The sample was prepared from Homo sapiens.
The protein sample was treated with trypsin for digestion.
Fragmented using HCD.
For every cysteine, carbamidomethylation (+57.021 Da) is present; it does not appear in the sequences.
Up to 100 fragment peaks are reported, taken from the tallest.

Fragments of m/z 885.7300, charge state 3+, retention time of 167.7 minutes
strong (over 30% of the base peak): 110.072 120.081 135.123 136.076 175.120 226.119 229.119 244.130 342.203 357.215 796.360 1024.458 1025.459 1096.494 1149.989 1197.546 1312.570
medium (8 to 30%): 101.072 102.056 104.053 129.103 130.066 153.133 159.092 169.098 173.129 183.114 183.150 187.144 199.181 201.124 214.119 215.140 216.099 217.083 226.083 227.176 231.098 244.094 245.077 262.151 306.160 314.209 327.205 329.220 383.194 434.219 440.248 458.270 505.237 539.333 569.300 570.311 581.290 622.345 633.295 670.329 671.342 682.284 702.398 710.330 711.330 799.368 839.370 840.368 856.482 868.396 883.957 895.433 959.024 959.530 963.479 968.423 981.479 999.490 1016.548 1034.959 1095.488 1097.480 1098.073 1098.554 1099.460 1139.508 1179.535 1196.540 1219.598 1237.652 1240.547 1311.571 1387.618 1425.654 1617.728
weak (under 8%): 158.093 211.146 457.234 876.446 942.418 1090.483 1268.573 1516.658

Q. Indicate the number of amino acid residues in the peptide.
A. 23 residues in total.

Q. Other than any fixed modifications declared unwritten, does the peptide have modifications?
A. The answer is yes: carbamylation on the N-terminus.

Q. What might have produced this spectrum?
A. (carb)-SLLTEADAGHTEFTDEVYQNESR
Est. probability: 0.99

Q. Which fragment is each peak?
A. 101.072 -> immonium Q, 102.056 -> immonium E, 110.072 -> immonium H, 120.081 -> immonium F, 136.076 -> immonium Y, 158.093 -> y1-NH3, 175.120 -> y1, 187.144 -> LT-CO internal, 199.181 -> LL-CO internal, 201.124 -> EV-CO internal, 215.140 -> LT internal, 216.099 -> NE-CO internal, 217.083 -> TD internal, 226.083 -> NE-H2O internal, 226.119 -> b2-H2O, 227.176 -> LL internal, 229.119 -> EV internal, 231.098 -> TE internal, 244.094 -> NE internal, 244.130 -> b2, 245.077 -> DE internal, 262.151 -> y2, 329.220 -> a3, 357.215 -> b3, 440.248 -> b4-H2O, 458.270 -> b4, 505.237 -> y4, 569.300 -> b5-H2O, 633.295 -> y5, 796.360 -> y6, 895.433 -> y7, 1024.458 -> y8, 1034.959 -> y18²⁺, 1090.483 -> y19-H2O²⁺, 1099.460 -> y19²⁺, 1139.508 -> y9, 1149.989 -> y20²⁺, 1197.546 -> b21²⁺, 1240.547 -> y10, 1268.573 -> b12, 1387.618 -> y11, 1516.658 -> y12, 1617.728 -> y13

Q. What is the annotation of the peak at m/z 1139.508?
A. The peak at m/z 1139.508 comes from y9, that is, the last 9 residues (DEVYQNESR), charge 1+.

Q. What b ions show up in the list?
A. b2, b3, b4, b12 and b21.

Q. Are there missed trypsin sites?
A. No, none.